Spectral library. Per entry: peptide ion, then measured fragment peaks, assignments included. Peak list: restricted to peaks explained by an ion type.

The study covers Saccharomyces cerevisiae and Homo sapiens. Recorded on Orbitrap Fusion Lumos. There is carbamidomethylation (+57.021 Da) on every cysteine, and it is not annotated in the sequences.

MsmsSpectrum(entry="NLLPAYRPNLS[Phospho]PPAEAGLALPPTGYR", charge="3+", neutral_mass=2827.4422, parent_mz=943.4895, peaks=[(169.098, 4, "internal-PA"), (175.120, 5, "y1"), (195.113, 5, "internal-PP"), (200.140, 64, "a2"), (228.135, 50, "b2"), (266.151, 4, "internal-PPA"), (282.182, 11, "internal-LPA"), (323.209, 7, "b3-H2O"), (324.193, 7, "b3-NH3"), (341.220, 51, "b3"), (345.683, 11, "y6(2+)"), (488.263, 10, "internal-PAYR"), (593.307, 9, "y5"), (673.334, 12, "y6-NH3"), (690.359, 100, "y6"), (755.409, 8, "y15(2+)"), (755.911, 10, "y15(2+)+i"), (803.443, 25, "y7"), (828.475, 5, "b7"), (874.481, 29, "y8"), (987.567, 7, "y9"), (1044.587, 21, "y10"), (1115.624, 18, "y11"), (1195.639, 97, "y23-H3PO4(2+)"), (1221.677, 19, "b11-H3PO4"), (1252.181, 9, "y24-H3PO4(2+)"), (1412.757, 6, "y14"), (1509.810, 43, "y15"), (1903.014, 4, "y19-H3PO4")])
ID confidence: very strong, 99%